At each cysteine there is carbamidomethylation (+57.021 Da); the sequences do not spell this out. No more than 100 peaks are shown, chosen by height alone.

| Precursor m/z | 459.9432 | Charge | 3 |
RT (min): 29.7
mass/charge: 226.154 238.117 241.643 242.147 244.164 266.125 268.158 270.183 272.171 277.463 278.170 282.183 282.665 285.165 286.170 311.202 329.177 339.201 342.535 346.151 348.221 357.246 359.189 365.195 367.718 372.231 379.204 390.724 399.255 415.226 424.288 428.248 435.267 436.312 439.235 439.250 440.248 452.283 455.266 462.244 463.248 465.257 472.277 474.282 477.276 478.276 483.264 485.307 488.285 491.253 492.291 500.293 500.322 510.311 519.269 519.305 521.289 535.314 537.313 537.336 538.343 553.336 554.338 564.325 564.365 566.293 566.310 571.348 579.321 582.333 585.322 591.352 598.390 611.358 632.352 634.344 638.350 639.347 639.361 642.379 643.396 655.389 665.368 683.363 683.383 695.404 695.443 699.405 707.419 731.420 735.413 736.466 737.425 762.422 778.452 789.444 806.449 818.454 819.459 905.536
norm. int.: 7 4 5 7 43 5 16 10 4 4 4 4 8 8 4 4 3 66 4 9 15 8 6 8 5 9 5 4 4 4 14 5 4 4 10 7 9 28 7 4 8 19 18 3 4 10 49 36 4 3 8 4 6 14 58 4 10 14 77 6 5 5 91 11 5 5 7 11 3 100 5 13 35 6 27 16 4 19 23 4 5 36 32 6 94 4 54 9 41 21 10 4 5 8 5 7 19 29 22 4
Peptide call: GARPTVTPLGAIPK - secure, 99%
Monoisotopic mass: 1376.8140 Da | Mass error: -4.5 ppm | Intensity explained: 49% | Backbone bonds with an ion: 8 of 13 | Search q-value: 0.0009 | Species: Caulobacter vibrioides
Labelled peaks:
226.154 y(2)-H2O+
242.147 int. LGA
244.164 y(2)+
282.665 b(6)-H2O++
285.165 b(3)+
339.201 int. PLGA
348.221 y(7)++
357.246 y(3)+
365.195 b(4)-NH3+
390.724 b(8)++
452.283 int. PLGAI
465.257 b(5)-H2O+
483.264 b(5)+
485.307 y(5)+
554.338 a(6)+
564.325 b(6)-H2O+
582.333 b(6)+
598.390 y(6)+
655.389 a(7)+
665.368 b(7)-H2O+
683.383 b(7)+
695.443 y(7)+
762.422 b(8)-H2O+

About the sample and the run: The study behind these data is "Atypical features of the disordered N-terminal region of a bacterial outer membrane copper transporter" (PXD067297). Sampled organism(s): Caulobacter vibrioides NA1000. The sample: strain: NA1000; medium: PYE. Proteins were subjected to digestion with trypsin. Data were collected on timsTOF Pro.